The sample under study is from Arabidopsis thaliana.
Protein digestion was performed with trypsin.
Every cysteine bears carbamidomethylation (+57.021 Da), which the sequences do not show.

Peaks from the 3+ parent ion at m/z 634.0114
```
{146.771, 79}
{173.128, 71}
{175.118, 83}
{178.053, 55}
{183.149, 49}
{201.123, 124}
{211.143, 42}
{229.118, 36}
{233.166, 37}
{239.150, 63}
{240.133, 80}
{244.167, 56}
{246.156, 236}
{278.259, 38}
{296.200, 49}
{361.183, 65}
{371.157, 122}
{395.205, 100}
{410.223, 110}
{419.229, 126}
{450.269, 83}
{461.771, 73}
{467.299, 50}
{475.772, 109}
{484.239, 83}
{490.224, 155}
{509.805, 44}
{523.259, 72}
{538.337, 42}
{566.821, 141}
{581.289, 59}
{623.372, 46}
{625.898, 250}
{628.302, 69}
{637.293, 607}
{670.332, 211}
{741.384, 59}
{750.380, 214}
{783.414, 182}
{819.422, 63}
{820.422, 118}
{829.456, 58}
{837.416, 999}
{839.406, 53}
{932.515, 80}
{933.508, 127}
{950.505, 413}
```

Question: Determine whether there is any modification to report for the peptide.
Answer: No, nothing to report.

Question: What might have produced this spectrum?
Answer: QKPLPGTDIISLFEDAR
Assignment confidence: almost certain, 99%

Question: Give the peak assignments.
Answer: 837.416 y7 | 637.293 y5 | 950.505 y8 | 246.156 y2 | 750.380 y6 | 490.224 y4 | 566.821 b11-H2O^2 | 933.508 b9-NH3 | 419.229 b8^2 | 201.123 internal IS | 371.157 internal PGTD | 820.422 b8-NH3 | 410.223 b8-H2O^2 | 475.772 b9^2 | 450.269 b4-NH3 | 175.118 y1 | 484.239 internal PGTDI | 240.133 b2-NH3 | 932.515 b9-H2O | 173.128 internal IS-CO | 361.183 y3 | 239.150 b2-H2O | 819.422 b8-H2O | 581.289 y10-NH3^2 | 467.299 b4 | 183.149 internal PL-CO | 623.372 b12-H2O^2 | 211.143 internal PL | 229.118 internal DI

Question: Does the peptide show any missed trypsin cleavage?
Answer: No, none.

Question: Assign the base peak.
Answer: m/z 837.416 represents y7, namely the last 7 residues (SLFEDAR), charge 1+.

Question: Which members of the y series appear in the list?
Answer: y1, y2, y3, y4, y5, y6, y7 and y8.

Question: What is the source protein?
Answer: Protein TPLATE (TPLATE, F4J8D3), residues 424 to 440; number of other genes with the same peptide: 1.